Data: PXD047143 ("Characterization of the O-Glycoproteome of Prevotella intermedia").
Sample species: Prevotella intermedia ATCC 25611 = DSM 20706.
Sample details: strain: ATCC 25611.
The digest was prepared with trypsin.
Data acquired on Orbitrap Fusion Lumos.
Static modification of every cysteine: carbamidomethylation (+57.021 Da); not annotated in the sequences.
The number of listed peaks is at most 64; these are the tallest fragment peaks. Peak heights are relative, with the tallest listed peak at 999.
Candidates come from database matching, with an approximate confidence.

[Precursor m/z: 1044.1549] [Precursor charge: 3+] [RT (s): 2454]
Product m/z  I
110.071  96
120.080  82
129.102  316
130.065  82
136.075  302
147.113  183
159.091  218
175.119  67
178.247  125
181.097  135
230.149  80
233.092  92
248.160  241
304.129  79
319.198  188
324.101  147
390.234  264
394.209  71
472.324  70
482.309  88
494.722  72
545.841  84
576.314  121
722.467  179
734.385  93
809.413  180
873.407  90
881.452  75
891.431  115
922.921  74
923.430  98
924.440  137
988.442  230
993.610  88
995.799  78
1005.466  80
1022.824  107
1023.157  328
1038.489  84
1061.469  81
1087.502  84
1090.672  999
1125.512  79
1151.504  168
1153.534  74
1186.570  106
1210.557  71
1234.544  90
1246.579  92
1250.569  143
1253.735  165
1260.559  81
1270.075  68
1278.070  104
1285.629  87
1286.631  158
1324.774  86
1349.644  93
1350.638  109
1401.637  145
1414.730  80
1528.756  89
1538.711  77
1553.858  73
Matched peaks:
immonium H	110.071
immonium F	120.080
y1-H2O	129.102
immonium Y	136.075
y1	147.113
immonium W	159.091
y2-H2O	230.149
y2	248.160
y3	319.198
y4	390.234
b3-NH3	394.209
b8++	494.722
y5	576.314
y7	734.385
b7-CH4SO	809.413
b7	873.407
y8	881.452
b15++	922.921
b15++ iso1	923.430
b8-CH4SO	924.440
b8	988.442
prec-CH4SO+++	1022.824
prec-CH4SO+++ iso1	1023.157
prec-NH3+++	1038.489
b17++	1061.469
b9-CH4SO	1087.502
b18++	1125.512
b9	1151.504
b10-CH4SO	1186.570
b10	1250.569
b21++	1278.070
y11	1286.631
b11	1349.644
b11 iso1	1350.638
y12	1401.637
b13-CH4SO	1528.756
y13	1538.711
Putative IDs:
#1 [Delta:H(2)C(2)]-IRDVM[Oxidation]TDDYVVKDHDYNQFSAWAATK [0.80]
Precursor neutral mass: 3129.443 Da